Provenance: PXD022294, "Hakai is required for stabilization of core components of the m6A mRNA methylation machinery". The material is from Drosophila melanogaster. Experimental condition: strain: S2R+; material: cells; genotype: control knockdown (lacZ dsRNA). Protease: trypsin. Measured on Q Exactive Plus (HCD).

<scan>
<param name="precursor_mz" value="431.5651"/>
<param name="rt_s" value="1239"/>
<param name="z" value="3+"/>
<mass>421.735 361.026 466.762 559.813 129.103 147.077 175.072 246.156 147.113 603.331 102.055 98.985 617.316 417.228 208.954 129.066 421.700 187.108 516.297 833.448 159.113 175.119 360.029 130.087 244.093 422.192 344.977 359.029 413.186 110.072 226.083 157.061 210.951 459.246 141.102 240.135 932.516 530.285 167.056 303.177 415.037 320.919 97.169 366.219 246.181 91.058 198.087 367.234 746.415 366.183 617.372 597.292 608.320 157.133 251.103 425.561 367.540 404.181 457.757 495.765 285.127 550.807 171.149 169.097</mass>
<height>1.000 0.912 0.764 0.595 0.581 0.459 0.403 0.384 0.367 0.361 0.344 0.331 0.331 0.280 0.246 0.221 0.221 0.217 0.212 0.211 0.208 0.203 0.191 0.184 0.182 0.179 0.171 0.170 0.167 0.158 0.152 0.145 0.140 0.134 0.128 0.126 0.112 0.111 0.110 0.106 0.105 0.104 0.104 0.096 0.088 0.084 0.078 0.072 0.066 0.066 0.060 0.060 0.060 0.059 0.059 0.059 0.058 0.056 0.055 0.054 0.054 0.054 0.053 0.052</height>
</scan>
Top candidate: SSSVVSEADKRK
Probability correct: 99%
Chemical formula: C52H93N17O21; Monoisotopic mass: 1291.6732 Da; Cleavages seen: 8 of 11; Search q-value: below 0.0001; Species: Drosophila melanogaster; Order not fixed by the main ion series: A8-R11
Assigned peaks: 102.055 (E immonium); 129.103 (y1-H2O); 130.087 (y1-NH3); 147.077 (a2); 147.113 (y1); 157.061 (b2-H2O); 175.072 (b2); 244.093 (b3-H2O); 417.228 (y7²⁺); 425.561 (precursor-H2O³⁺); 457.757 (y8-H2O²⁺); 466.762 (y8²⁺); 516.297 (y9²⁺); 550.807 (y10-H2O²⁺); 559.813 (y10²⁺); 603.331 (y11²⁺); 617.372 (y5); 746.415 (y6); 833.448 (y7); 932.516 (y8)